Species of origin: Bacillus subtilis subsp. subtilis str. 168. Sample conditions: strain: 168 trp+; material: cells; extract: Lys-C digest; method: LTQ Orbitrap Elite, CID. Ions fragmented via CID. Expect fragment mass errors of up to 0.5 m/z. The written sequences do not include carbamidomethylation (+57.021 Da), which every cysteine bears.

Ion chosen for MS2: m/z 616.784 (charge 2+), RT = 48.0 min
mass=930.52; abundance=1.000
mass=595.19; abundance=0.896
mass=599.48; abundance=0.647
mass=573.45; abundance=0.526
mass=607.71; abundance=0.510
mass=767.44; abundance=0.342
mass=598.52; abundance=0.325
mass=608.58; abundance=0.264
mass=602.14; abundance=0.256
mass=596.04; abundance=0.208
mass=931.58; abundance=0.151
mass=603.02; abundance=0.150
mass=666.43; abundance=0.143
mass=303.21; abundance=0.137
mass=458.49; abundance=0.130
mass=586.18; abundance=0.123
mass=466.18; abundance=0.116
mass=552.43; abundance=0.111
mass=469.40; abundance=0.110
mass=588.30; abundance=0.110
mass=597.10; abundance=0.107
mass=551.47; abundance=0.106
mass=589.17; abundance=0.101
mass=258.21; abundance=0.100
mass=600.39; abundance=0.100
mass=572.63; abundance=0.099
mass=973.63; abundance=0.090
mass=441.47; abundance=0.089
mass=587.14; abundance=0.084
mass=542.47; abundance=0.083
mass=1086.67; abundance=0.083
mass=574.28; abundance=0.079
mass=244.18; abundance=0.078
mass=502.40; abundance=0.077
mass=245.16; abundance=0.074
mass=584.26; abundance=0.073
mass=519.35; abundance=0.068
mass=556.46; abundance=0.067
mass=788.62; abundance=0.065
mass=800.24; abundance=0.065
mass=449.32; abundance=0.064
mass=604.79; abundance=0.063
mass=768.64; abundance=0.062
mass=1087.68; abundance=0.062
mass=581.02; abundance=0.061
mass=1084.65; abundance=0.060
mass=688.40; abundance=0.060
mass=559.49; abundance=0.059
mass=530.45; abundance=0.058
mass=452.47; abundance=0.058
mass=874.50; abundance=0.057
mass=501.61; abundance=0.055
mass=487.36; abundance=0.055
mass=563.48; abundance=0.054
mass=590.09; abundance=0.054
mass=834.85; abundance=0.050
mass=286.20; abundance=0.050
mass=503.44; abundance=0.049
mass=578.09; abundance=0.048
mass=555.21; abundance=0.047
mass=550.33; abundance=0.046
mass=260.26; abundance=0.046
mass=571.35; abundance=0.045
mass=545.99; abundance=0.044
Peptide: MK[Carbamyl]YTFNEEK (70%); or [Carbamyl]-MKYTFNEEK (20%)
Protein match: 5-dehydro-2-deoxygluconokinase (iolC, P42414)
Protein positions: 1-9
Organism: Bacillus subtilis
Fragment matches for the first candidate: y4 (519.35), y4^2 (260.26), y5 (666.43), y6 (767.44), y7 (930.52), y8^2 (551.47), b2 (303.21), y2-H2O (258.21), y8-NH3 (1084.65), y8-H2O^2 (542.47), b2-NH3 (286.20), b3-NH3 (449.32), b4-NH3 (550.33), b3 or y7^2 (466.18), parent-H2O^2 (607.71), y6+i (768.64), y7+i (931.58)